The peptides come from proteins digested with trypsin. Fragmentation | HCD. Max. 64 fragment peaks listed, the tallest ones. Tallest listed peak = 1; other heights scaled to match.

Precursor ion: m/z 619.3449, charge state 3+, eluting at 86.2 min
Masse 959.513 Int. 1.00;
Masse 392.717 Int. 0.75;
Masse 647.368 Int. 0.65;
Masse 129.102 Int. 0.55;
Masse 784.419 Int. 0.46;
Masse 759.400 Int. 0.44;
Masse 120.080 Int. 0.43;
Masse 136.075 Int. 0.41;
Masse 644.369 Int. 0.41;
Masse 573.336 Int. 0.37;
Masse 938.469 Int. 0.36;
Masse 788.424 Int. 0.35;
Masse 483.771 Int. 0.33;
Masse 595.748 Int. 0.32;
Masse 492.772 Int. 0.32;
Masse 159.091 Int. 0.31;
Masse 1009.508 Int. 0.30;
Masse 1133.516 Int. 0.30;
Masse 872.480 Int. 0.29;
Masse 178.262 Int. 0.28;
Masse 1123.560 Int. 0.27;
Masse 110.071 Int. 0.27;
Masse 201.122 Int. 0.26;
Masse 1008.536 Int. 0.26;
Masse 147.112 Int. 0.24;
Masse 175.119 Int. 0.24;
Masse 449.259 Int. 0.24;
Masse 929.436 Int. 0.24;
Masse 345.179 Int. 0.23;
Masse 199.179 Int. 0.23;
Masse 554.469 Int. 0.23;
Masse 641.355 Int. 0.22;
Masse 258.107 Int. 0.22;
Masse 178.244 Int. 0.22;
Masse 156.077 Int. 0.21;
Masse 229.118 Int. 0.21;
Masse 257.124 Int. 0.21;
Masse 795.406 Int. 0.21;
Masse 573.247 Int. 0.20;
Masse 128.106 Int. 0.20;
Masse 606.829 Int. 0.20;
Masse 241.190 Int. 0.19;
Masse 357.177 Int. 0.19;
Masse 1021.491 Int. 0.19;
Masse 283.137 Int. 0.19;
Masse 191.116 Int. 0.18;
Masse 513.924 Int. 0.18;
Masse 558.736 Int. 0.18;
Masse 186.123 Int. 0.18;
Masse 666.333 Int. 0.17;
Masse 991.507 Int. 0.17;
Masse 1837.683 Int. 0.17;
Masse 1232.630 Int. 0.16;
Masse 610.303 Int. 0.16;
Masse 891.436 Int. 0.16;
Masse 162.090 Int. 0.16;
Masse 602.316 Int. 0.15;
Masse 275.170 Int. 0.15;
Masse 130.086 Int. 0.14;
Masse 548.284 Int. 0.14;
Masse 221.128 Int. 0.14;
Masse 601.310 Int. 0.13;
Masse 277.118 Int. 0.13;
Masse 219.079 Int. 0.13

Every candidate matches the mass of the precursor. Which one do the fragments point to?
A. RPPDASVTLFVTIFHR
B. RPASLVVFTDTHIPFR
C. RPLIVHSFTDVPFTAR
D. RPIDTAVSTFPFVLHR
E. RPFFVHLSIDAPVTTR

Answer: E

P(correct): 0.99
Fragment ions: 110.071 -> imm H, 120.080 -> imm F, 175.119 -> y1, 201.122 -> b3 2+, 392.717 -> b6 2+, 449.259 -> b7 2+, 483.771 -> b8-H2O 2+, 492.772 -> b8 2+, 573.336 -> y5, 606.829 -> b10 2+, 644.369 -> y6, 647.368 -> b5, 759.400 -> y7, 784.419 -> b6, 872.480 -> y8, 959.513 -> y9